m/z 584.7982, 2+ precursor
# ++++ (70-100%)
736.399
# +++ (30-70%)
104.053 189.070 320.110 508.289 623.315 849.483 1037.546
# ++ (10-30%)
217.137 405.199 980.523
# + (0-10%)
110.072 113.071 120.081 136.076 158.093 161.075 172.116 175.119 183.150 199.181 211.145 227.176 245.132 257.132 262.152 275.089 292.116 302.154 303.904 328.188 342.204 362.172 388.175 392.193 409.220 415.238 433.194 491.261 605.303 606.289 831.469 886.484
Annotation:
175.119,y1
262.152,y2
409.220,y3
508.289,y4
623.315,y5
736.399,y6
849.483,y7
980.523,y8
1037.546,y9
189.070,b2
320.110,b3
433.194,b4
158.093,y1-NH3
392.193,y3-NH3
491.261,y4-NH3
605.303,y5-H2O
606.289,y5-NH3
831.469,y7-H2O
161.075,a2
292.116,a3
405.199,a4
199.181,int(II-CO)
217.137,int(MI-CO)
227.176,int(II)
245.132,int(MI)
302.154,int(GMI)
328.188,int(IDV)
342.204,int(IID)
362.172,int(DVF)
415.238,int(GMII)
104.053,imm M
120.081,imm F
Proposed sequence: MGMIIDVFSR
Conf.: 0.99
Chemical formula: C51H85N13O14S2
Calculated mass: 1167.5780 Da
Mass error: +3.3 ppm
Matched intensity: 96%
Protein match: Protein S100-P (S100P, P25815)
Location: 8-17

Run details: Sample source (organism): Homo sapiens. The sample: material: stimulated saliva; extract: LysC and trypsin digest; method: nano-LC C18 reversed phase, Q Exactive HF, top12 DDA HCD. Fragmentation = HCD.